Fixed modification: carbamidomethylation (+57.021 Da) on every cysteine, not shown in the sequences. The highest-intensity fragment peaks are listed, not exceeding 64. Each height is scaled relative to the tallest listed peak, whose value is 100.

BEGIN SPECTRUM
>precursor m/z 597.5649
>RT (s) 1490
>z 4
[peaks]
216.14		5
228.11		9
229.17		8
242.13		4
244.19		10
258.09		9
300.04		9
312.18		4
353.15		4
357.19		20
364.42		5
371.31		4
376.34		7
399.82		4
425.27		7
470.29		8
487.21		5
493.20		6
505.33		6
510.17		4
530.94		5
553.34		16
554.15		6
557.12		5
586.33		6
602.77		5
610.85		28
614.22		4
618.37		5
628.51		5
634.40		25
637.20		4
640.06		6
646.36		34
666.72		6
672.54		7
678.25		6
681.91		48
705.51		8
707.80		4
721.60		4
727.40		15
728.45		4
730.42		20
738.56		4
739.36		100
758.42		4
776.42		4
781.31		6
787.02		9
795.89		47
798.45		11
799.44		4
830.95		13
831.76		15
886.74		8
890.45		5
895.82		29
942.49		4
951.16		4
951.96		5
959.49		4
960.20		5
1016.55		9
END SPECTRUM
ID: INELQEALDAANSKNASLEKTK 0.99
Modifications: none | Molecular formula: C100H171N29O38 | Monoisotopic mass: 2386.2340 Da | Explained intensity: 45% | Cleavages seen: 14 of 21 | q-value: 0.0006 | From protein: Myosin-4 (unc-54, P02566) | Protein positions: 1406-1427 | Precursor neutral mass: 2386.230 Da
Ion assignments: {"y14(2+)": 739.36, "y15(2+)": 795.89, "y17(2+)": 895.82, "b3": 357.19, "y10(2+)": 553.34, "b6": 727.40, "y16(2+)": 830.95, "b7": 798.45, "b2": 228.11, "y6": 705.51, "b4": 470.29, "y3": 376.34, "y4": 505.33, "y8": 890.45, "y5": 618.37, "b6 iso1": 728.45, "b7 iso1": 799.44, "y18(2+)": 959.49, "y7": 776.42}

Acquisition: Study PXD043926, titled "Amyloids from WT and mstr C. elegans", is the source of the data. The sample derives from Caenorhabditis elegans. Digested with trypsin. The measurements used Orbitrap Fusion Lumos as the mass spectrometer and HCD for fragmentation. Fragment m/z values are accurate only to about 0.5.